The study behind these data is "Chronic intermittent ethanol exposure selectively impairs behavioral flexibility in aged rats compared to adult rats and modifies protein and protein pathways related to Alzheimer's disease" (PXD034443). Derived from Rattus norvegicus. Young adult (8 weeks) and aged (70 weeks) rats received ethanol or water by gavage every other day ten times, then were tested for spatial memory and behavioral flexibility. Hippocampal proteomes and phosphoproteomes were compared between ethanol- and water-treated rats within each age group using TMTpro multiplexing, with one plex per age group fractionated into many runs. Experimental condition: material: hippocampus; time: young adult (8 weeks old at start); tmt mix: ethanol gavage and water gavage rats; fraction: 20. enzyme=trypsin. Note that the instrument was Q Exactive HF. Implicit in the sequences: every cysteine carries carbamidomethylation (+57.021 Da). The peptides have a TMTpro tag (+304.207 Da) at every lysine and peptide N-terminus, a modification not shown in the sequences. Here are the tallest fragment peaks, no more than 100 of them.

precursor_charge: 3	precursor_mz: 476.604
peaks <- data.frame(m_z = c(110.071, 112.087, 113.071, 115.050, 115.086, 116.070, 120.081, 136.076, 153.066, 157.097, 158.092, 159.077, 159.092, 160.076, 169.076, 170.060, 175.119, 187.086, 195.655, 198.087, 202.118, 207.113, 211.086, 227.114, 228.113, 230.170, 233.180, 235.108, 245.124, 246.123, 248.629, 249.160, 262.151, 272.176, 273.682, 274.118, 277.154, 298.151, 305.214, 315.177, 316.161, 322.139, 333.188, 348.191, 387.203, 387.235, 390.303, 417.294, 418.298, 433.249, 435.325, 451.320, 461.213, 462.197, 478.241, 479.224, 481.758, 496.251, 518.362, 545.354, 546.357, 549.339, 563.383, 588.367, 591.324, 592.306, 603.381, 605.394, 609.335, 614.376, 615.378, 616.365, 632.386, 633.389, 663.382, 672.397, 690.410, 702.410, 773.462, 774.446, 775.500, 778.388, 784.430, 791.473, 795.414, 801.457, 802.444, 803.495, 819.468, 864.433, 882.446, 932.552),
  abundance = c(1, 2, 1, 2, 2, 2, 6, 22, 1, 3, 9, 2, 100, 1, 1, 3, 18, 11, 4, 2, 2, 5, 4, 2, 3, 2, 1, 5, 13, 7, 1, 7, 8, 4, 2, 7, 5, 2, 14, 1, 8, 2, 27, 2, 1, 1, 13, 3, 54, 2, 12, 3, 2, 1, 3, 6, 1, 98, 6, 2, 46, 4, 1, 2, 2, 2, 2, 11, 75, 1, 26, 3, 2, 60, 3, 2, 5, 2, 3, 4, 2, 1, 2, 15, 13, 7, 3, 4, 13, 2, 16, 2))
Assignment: LQSWLYASR (99%)
Elemental formula: C60[13C]7H103N15[15N]2O17; Calculated mass: 1426.7893 Da; Share of listed intensity explained: 85%; Backbone bonds with an ion: 8 of 8; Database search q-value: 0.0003; Order taken from the database: none
Explained peaks: 112.087 immonium R-NH3 | 136.076 immonium Y | 158.092 y1-NH3 | 159.077 int. AS | 159.092 immonium W | 175.119 y1 | 207.113 int. YA-CO | 235.108 int. YA | 245.124 y2-NH3 | 246.123 int. SW-CO | 248.629 y4^2+ | 249.160 int. LY-CO | 262.151 y2 | 274.118 int. SW | 277.154 int. LY | 305.214 cleaved tag | 315.177 y3-H2O | 316.161 y3-NH3 | 322.139 int. YAS | 333.188 y3 | 348.191 int. LYA | 387.203 int. SWL | 390.303 a1 | 418.298 b1 | 478.241 y4-H2O | 479.224 y4-NH3 | 496.251 y4 | 518.362 a2 | 546.357 b2 | 591.324 y5-H2O | 592.306 y5-NH3 | 605.394 a3 | 609.335 y5 | 615.378 b3-H2O | 616.365 b3-NH3 | 633.389 b3 | 778.388 y6-NH3 | 791.473 a4 | 795.414 y6 | 801.457 b4-H2O | 802.444 b4-NH3 | 819.468 b4 | 864.433 y7-H2O | 882.446 y7 | 932.552 b5